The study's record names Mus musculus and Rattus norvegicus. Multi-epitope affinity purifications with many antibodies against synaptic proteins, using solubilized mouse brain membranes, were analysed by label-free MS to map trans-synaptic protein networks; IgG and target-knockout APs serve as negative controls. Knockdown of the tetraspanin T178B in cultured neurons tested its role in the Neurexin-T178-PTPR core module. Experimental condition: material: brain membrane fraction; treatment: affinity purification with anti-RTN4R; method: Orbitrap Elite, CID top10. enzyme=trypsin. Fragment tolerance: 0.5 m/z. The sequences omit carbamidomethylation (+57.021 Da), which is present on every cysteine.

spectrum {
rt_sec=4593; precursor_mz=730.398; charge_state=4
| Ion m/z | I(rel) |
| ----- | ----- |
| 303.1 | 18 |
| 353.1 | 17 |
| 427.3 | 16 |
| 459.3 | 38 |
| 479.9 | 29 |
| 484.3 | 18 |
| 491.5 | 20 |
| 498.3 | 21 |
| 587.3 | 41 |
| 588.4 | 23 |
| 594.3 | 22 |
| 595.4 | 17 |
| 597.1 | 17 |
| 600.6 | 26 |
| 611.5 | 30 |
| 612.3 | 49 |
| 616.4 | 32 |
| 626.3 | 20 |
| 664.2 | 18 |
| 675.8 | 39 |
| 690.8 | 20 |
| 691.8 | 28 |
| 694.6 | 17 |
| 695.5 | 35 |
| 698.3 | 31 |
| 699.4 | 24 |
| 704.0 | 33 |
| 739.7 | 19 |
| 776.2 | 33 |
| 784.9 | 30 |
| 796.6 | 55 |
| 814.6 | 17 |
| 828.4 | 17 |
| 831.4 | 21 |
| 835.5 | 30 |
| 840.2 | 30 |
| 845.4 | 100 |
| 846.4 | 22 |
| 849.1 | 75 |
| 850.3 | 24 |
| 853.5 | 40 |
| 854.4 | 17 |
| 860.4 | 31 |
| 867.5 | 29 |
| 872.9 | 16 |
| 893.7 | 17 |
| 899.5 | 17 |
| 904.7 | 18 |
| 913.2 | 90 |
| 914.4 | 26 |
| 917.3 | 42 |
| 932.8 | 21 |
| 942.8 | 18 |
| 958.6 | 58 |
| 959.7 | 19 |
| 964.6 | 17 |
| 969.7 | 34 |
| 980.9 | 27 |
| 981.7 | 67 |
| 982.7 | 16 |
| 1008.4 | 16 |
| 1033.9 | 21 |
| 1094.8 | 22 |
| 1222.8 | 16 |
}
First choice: LQLEQIQQLQQQLQLQLEEQK(fo)QR, probability 90%
Modified residues: formylation on K21; Molecular formula: C125H212N38O42; Calculated mass: 2917.5621 Da; Backbone bonds with an ion: 15 of 22; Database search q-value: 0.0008; Stretches of unproven order: L1-E4, I6-Q7, Q12-L13, Q22-R23
Fragment ions:
303.1: y2+
459.3: y3+
479.9: y7++
484.3: b4+
587.3: y4+
594.3: b5-H2O+
612.3: b5+
675.8: b11++
784.9: y12++
796.6: b13++
828.4: y6-NH3+
835.5: b7-H2O+
845.4: y6+
846.4: y6+ isotope
849.1: y13++
853.5: b7+
854.4: b7+ isotope
860.4: b14++
913.2: y14++
917.3: b15++
958.6: y7+
959.7: y7+ isotope
969.7: y15++
1033.9: y16++
1222.8: b10+